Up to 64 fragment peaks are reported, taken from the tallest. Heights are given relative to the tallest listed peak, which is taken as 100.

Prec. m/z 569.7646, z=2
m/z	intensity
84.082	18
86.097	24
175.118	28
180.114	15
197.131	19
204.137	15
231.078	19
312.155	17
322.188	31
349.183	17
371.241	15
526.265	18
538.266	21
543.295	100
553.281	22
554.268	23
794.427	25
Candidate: QPDM[Oxidation]LSEFR, fairly high
Mods: oxidation on M4 | Formula: C48H75N13O17S | Error: +1.9 ppm | Share of listed intensity explained: 24% | Bond coverage: 3 of 8 | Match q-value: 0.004 | From protein: ATP synthase subunit c (atpE, P0A306) | Location: 33-41 | Protein's organism: Streptococcus pneumoniae | Neutral mass: 1137.515 Da | Order taken from the database: Q1-L5, S6-E7
Assigned peaks: imm. L/I = 86.097, y(1) = 175.118, y(2) = 322.188, y(4) = 538.266

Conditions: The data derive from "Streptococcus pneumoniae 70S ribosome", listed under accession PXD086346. Taxon: Streptococcus pneumoniae TIGR4. Recorded for this sample: strain: TIGR4; material: purified 70S ribosome; extract: in-gel trypsin digest, three gel slices. Digestion: trypsin. Measured on Q Exactive HF.